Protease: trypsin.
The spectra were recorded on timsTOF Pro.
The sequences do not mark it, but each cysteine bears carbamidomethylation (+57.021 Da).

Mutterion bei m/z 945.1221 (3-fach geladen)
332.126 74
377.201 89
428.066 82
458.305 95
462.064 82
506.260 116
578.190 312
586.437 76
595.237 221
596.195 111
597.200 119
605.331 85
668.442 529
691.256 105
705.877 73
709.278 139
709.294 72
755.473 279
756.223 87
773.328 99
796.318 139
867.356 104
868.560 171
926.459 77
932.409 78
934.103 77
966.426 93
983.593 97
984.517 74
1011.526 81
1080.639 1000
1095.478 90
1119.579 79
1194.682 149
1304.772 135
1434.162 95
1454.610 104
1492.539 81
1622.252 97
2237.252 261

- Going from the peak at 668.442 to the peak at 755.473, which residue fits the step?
  The residue matching the gap of 87.031 is serine (S), residue mass 87.032.

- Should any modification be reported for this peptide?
  Negative.

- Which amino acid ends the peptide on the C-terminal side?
  Arginine, written R.

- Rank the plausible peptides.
  1. DMDSFISAVEQAEESNPDLSPLALVR (prob. 99%)

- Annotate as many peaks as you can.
  y10: 1080.639
y6: 668.442
b5-H2O: 578.190
y7: 755.473
y8: 868.560
y11: 1194.682
b7: 796.318
b5: 596.195
b8: 867.356
y9: 983.593
y4: 458.305
b9: 966.426
b10: 1095.478
y21²⁺: 1119.579
y13²⁺: 705.877
b6: 709.294